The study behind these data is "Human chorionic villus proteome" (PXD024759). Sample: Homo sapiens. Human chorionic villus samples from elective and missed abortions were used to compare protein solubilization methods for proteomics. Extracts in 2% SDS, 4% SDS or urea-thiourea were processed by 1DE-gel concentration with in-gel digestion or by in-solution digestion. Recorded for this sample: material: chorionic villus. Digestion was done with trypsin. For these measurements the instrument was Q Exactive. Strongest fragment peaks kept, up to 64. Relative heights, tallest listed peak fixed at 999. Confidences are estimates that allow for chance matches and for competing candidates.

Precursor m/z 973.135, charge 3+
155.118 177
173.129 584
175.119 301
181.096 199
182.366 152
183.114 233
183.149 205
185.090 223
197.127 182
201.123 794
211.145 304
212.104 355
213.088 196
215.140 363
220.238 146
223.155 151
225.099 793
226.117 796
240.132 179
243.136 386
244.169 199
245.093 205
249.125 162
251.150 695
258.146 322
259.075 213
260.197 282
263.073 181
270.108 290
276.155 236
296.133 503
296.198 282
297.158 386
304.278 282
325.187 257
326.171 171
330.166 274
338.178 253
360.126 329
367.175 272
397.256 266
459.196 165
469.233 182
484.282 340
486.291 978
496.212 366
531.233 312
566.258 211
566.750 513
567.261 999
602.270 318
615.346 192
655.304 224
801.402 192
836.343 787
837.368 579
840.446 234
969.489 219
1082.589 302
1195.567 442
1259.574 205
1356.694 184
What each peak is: 225.099 b2; 226.117 internal-APG; 258.146 y2-H2O; 270.108 internal-PGD; 276.155 y2; 296.133 b3; 367.175 b4; 486.291 y4; 496.212 b5; 531.233 b11++; 566.258 internal-PGDPQA; 566.750 b12++; 567.261 b6; 602.270 b13++; 615.346 y5; 801.402 y7; 836.343 b9; 1259.574 y11
Likeliest peptide: SHAAEAPGDPQAAASLLAPM(+15.99)DVGEEPLEK (99%)
Elemental formula: C124H197N33O46S | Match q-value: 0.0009 | Source protein: Ectonucleotide pyrophosphatase/phosphodiesterase family member 1 (ENPP1, P22413) | Position in protein: 34-62 | Measured neutral mass: 2916.383 Da | Order taken from the database: S1-H2, P7-D9, P10-Q11, A14-A18, P19-V22, G23-E24, P26-L27, E28-K29